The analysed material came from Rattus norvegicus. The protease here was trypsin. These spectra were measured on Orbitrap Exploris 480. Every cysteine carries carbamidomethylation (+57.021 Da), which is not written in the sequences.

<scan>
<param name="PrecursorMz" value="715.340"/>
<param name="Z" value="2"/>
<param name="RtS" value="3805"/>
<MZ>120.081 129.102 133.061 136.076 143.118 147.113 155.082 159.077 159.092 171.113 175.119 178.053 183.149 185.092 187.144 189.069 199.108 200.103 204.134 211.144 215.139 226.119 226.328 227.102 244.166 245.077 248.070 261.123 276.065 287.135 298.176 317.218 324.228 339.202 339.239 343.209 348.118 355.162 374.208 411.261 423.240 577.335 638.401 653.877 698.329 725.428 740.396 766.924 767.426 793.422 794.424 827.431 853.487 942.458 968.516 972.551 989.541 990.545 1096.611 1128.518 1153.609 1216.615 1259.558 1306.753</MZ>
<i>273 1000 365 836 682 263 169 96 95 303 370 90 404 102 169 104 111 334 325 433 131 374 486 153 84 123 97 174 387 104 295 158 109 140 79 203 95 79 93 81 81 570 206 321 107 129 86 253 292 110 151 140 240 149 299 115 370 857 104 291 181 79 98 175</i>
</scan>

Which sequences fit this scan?
#1 GIMGEDSYPYIGK (99%)

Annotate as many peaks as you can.
y1 147.113
y2 204.134
y3 317.218
y5 577.335
y6 740.396
y7 827.431
y8 942.458
y10 1128.518
y11 1259.558
b2 171.113
y1-H2O 129.102
a2 143.118
PYI internal 374.208
Imm-Y 136.076